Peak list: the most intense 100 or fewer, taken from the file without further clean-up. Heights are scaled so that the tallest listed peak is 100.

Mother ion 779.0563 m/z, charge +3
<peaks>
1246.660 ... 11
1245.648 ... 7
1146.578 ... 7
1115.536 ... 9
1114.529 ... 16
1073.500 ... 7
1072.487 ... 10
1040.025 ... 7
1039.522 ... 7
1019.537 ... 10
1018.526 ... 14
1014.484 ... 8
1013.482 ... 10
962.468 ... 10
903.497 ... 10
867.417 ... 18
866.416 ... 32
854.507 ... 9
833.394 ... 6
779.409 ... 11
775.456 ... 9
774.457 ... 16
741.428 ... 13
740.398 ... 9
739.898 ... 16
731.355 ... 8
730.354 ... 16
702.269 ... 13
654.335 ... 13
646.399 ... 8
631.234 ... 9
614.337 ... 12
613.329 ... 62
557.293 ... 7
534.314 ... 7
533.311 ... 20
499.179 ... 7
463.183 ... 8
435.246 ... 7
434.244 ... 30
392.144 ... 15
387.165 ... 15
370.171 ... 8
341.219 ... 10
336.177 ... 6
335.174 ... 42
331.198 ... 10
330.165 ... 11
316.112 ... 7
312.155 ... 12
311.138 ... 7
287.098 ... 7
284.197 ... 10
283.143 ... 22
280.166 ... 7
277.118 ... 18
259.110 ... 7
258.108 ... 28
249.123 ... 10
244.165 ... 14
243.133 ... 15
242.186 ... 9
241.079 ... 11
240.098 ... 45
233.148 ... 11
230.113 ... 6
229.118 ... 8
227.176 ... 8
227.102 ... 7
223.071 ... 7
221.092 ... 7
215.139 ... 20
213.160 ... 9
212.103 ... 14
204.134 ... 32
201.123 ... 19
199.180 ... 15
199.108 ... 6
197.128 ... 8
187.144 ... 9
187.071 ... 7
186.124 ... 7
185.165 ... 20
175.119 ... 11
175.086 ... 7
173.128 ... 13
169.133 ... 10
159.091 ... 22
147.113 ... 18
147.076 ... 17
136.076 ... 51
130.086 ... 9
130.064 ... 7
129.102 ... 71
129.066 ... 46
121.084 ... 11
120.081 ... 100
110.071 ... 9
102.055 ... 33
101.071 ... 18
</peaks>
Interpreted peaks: y1 +K (147.113), y2 +G (204.134), y3 +M (335.174), y4 +V (434.244), y5 +V (533.311), y6 +I (646.399), y8 +GA (774.457), y9 +E (903.497), y10 +D (1018.526), y11 +Q (1146.578), y12 +V (1245.648), y19++ (1039.522), b2 +EQ (258.108), y1-H2O (129.102), y1-NH3 (130.086), y2-H2O (186.124), b2-H2O (240.098), b2-NH3 (241.079), b3-H2O (387.165), b5-H2O (631.234), b6-H2O (702.269), b9-H2O (1072.487), a1 (102.055), a2 (230.113), internal AIV (284.197), internal EDA (316.112), internal GAIV (341.219), internal FED (392.144), internal FEDA (463.183), Imm-Q (101.071), Imm-F (120.081), Imm-F M+1 (121.084), b2 M+1 (259.110), y3 M+1 (336.177), y4 M+1 (435.246), y5 M+1 (534.314), y8 M+1 (775.456), y10 M+1 (1019.537), y19++ M+1 (1040.025), y12 M+1 (1246.660)
Best hit: EQFEDALKEVQDEGAIVVMGK (0.99)
Theoretical neutral mass: 2334.1413 Da | Precursor mass error: +2.5 ppm | Intensity explained: 47% | From protein: DNA replication licensing factor MCM4 (dpa, Q26454) | Position in protein: 840-860 | Precursor neutral mass: 2334.147 Da

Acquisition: Origin (species): Drosophila melanogaster. Digestion was done with trypsin. MS instrument: Q Exactive | fragmentation: HCD.